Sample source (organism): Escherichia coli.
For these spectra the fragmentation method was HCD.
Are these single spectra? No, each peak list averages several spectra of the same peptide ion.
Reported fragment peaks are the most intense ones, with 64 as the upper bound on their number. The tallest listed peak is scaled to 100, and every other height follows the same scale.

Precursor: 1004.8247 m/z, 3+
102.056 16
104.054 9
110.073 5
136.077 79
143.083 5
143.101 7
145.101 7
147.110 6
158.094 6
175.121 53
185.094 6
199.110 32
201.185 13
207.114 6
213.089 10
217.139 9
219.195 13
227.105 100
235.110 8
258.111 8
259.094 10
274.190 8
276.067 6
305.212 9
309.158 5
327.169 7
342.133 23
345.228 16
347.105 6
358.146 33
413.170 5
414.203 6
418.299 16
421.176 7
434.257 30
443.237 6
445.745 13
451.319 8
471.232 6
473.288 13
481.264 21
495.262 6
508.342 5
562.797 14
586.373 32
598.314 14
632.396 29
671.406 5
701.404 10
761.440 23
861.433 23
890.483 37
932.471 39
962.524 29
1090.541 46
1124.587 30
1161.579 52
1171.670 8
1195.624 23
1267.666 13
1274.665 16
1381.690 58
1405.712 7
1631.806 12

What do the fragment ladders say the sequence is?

The precursor ion (m/z 1004.8247, charge 3+) has a neutral mass of 3011.452 Da.

The y series is read from the C-terminus and starts from water plus a proton (19.018):
y1 175.121: +156.103 = R
y2 274.190: +99.069 = V
y3 345.228: +71.038 = A
y4 473.288: +128.060 = Q
y5 586.373: +113.085 = L/I
y6 701.404: +115.031 = D
y 861.433: +160.029 = a gap that may be C + G (this step gives no order)
y 932.471: +71.038 = A
y 1090.541: +158.070 = a gap that may be A + S, or G + T (this step gives no order)
y 1161.579: +71.038 = A
y 1274.665: +113.086 = L/I
y 1405.712: +131.047 = M
y 1631.806: +226.094 = a gap that may be E + P (this step gives no order)
The gap from the last y ion to the whole peptide (MH+) is 1380.65, which corresponds to a stretch that the mass alone does not identify

b-ion ladder, read starting at the N-terminus, from a single proton (1.007):
b1 434.257: +433.250 = E with the terminal +304.21
b3 632.396: +198.139 = a mass that would fit V + V
b4 761.440: +129.044 = E
b5 890.483: +129.043 = E
b7 1124.587: +234.104 = a gap that may be A + Y, or F + S, or H + P (this step gives no order)
b8 1195.624: +71.037 = A
b 1381.690: +186.066 = a gap that may be W, or A + D, or E + G (this step gives no order)

These singly charged ions give only part of the sequence: [+304.2054]-E[gap 198.139]EE[gap 234.104]A[gap 186.066][gap 226.094]MLA[gap 158.070]A[gap 160.029]DLQAVR. L stands for leucine or isoleucine, which have the same mass.

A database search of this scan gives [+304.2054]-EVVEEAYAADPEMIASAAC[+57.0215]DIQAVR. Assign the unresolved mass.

- VV: calculated 198.137, observed 198.139
- AY: calculated 234.100, observed 234.104
- AD: calculated 186.064, observed 186.066
- PE: calculated 226.095, observed 226.094
- SA: calculated 158.069, observed 158.070
- C[+57.0215]: calculated 160.031, observed 160.029
Its calculated mass is 3011.452 Da, and the precursor gives 3011.452.

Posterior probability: 0.99
Fragment ions:
175.121  y1
274.190  y2
345.228  y3
473.288  y4
586.373  y5
701.404  y6
861.433  y7
932.471  y8
1090.541  y10
1161.579  y11
1274.665  y12
1405.712  y13
1631.806  y15
434.257  b1
632.396  b3
761.440  b4
890.483  b5
1124.587  b7
1195.624  b8
1381.690  b10
158.094  y1-NH3
143.083  internal AA
185.094  internal DP-CO
199.110  internal PE-CO
207.114  internal AY-CO
213.089  internal DP
227.105  internal PE
235.110  internal AY
258.111  internal AAD
259.094  internal EE
276.067  internal C[+57.0215]D
342.133  internal DPE
347.105  internal AC[+57.0215]D
358.146  internal PEM
413.170  internal ADPE
421.176  internal YAAD
471.232  internal PEMI
102.056  imm. E
104.054  imm. M
136.077  imm. Y
305.212  whole tag